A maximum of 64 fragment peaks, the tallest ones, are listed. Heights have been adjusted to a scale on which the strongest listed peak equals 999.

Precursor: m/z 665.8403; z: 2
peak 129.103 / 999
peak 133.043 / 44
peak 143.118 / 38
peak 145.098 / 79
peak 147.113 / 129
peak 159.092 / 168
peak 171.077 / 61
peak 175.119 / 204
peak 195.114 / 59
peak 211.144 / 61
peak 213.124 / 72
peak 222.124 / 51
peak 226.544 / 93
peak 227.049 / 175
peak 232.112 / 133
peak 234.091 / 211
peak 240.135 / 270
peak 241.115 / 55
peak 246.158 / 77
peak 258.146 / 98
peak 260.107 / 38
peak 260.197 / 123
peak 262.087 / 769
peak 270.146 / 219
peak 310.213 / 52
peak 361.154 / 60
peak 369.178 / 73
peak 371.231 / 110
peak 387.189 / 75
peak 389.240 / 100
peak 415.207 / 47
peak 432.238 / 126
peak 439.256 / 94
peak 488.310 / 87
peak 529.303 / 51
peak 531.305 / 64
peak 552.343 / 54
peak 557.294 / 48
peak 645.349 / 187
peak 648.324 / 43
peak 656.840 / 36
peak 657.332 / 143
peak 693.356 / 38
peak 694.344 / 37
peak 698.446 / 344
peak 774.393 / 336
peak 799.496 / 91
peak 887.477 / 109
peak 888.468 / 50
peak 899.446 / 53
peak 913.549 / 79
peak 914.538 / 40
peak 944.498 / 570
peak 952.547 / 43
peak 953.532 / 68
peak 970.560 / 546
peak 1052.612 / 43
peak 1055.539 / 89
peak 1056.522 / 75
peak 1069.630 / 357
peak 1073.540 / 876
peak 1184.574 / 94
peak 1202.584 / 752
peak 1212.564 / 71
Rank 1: KEEGIENVWAR
ID confidence: 0.99
Mods: none
Elemental formula: C58H91N17O19
Mass error: -1.3 ppm
Explained intensity: 46%
Bond coverage: 10 of 10
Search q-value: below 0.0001
Protein match: Serine-pyruvate aminotransferase/archaeal aspartate aminotransferase (Ferpe_0342, H9UAE0)
Position in protein: 254-264
Protein's organism: Fervidobacterium pennivorans
Precursor neutral mass: 1329.666 Da
Specificity: one end was not made by the enzyme
Stretches of unproven order: none
Peak identities: 159.09 is Imm-W; 175.12 is y1; 240.14 is b2-H2O; 246.16 is y2; 258.15 is b2; 270.15 is b5-H2O++; 369.18 is b3-H2O; 387.19 is b3; 415.21 is y3-NH3; 432.24 is y3; 529.30 is a5; 531.31 is y4; 557.29 is b5; 645.35 is y5; 656.84 is p-H2O++; 657.33 is p-NH3++; 774.39 is y6; 887.48 is y7; 899.45 is b8; 944.50 is y8; 1055.54 is y9-H2O; 1056.52 is y9-NH3; 1073.54 is y9; 1184.57 is y10-H2O; 1202.58 is y10

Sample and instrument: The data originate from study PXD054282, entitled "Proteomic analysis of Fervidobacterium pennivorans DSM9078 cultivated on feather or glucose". Species of origin: Fervidobacterium pennivorans DSM 9078. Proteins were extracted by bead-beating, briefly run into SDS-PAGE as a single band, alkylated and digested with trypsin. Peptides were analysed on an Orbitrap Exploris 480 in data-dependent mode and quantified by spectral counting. Conditions of this sample: strain: DSM 9078; genome: CP003260. enzyme=trypsin. These spectra were measured on Orbitrap Exploris 480.